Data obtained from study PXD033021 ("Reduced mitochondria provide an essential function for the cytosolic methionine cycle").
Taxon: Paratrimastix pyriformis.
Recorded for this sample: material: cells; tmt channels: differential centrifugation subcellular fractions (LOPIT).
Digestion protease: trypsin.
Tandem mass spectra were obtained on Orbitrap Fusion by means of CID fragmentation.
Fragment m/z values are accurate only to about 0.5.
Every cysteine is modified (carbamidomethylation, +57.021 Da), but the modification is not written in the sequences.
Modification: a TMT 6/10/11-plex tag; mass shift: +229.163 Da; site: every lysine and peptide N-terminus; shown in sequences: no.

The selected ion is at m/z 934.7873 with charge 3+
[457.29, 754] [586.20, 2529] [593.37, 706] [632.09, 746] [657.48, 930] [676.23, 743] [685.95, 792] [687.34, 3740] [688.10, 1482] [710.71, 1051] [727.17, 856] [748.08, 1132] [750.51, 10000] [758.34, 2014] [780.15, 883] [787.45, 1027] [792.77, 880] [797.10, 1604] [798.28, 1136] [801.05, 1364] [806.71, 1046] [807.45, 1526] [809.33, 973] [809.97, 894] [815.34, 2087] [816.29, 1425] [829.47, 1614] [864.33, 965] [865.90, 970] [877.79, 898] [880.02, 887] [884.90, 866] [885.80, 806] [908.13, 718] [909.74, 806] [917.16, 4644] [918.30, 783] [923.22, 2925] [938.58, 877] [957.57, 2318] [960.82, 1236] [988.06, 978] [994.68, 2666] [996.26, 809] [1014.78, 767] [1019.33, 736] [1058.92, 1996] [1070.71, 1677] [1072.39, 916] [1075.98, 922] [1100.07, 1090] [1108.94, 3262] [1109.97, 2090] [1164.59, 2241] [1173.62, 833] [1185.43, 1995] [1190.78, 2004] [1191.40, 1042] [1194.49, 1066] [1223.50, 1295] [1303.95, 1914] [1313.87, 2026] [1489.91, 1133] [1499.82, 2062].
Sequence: NDVEAAQIDQWLDFIQTEVDSH
Match confidence: firm, 99%
Close rivals: n/a
Chemical formula: C120[13C]4H185N30[15N]O43
Share of listed intensity explained: 50%
Backbone bonds with an ion: 14 of 21
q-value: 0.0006
Protein: DNA helicase (PAPYR_5678, A0ABQ8ULA4)
Protein's organism: Paratrimastix pyriformis
Neutral mass: 2801.340 Da
Termini: one end was not made by the enzyme
Order not shown by the fragments: N1-A5, F14-I15, D20-H22
Peaks accounted for:
457.29 y4
586.20 y5
593.37 b9++
687.34 y6
750.51 b11++
758.34 b5
809.33 y13++
815.34 y7
816.29 y7 isotope
829.47 b6
864.33 b13++
957.57 b7
994.68 b15++
1058.92 b16++ or y18++
1070.71 b8
1100.07 b17-H2O++
1108.94 b17++
1173.62 b18++ or y10-NH3
1190.78 y10
1223.50 b19++
1313.87 b10
1489.91 y12
1499.82 b11